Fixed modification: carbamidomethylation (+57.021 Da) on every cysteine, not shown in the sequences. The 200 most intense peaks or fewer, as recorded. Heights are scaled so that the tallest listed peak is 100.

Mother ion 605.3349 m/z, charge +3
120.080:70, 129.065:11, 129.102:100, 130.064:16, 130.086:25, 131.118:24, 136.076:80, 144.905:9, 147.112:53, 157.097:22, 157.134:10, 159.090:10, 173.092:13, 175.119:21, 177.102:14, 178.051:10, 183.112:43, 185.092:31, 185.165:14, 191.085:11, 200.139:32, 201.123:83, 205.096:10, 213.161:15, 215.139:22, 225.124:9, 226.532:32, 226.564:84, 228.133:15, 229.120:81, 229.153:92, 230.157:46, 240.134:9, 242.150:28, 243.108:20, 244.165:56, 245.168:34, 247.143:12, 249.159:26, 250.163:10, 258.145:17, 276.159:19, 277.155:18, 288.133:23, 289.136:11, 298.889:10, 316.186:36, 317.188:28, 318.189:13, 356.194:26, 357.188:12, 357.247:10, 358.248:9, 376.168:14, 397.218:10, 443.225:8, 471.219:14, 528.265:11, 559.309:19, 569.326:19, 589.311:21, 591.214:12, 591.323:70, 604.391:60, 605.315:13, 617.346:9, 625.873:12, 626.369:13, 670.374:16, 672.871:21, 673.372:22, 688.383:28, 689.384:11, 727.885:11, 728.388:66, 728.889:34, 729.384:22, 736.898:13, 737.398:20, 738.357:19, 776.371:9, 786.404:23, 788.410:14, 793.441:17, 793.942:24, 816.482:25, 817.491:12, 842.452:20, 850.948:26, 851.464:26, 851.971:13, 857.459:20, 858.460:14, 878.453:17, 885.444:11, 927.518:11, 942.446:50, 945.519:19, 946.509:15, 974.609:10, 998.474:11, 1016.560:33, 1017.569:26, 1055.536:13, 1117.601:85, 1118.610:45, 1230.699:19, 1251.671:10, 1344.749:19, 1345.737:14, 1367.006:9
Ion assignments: y1 147.11, y2 276.16, y5 589.31, y6 688.38, y7 816.48, y8 945.52, y9 1016.56, y10 1117.60, y10²⁺ 559.31, y11 1230.70, y12 1344.75, y12²⁺ 672.87, y13²⁺ 736.90, y14²⁺ 793.44, y15²⁺ 850.95, b2 229.12, y1-H2O 129.10, y1-NH3 130.09, y2-H2O 258.15, y6-H2O 670.37, y8-H2O 927.52, y13-H2O²⁺ 727.89, y13-NH3²⁺ 728.39, y15-NH3²⁺ 842.45, b8-H2O 851.46, a2 201.12, LQN internal 356.19, DLQN internal 471.22, y12²⁺ isotope 673.37, y6 isotope 689.38, y13-NH3²⁺ isotope 728.89, y13²⁺ isotope 737.40, y14²⁺ isotope 793.94, y7 isotope 817.49, y9 isotope 1017.57, y10 isotope 1118.61
Match: LDLQNITAEKVEALEK
Match confidence: 99%
Molecular formula: C79H136N20O28
Precursor error: -0.2 ppm
Intensity explained: 40%
Bond coverage: 13 of 15
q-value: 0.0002
From protein: Uncharacterized protein (CBS1_06100, A0ABX5QSS1)
Location: 176-191
Organism: Fervidobacterium changbaicum
Measured neutral mass: 1812.983 Da

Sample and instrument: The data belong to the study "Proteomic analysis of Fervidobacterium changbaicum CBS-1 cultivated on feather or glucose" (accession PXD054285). The sample is from Fervidobacterium changbaicum. Recorded for this sample: strain: CBS-1; genome: CP026721. The protease here was trypsin. Source instrument: Orbitrap Exploris 480.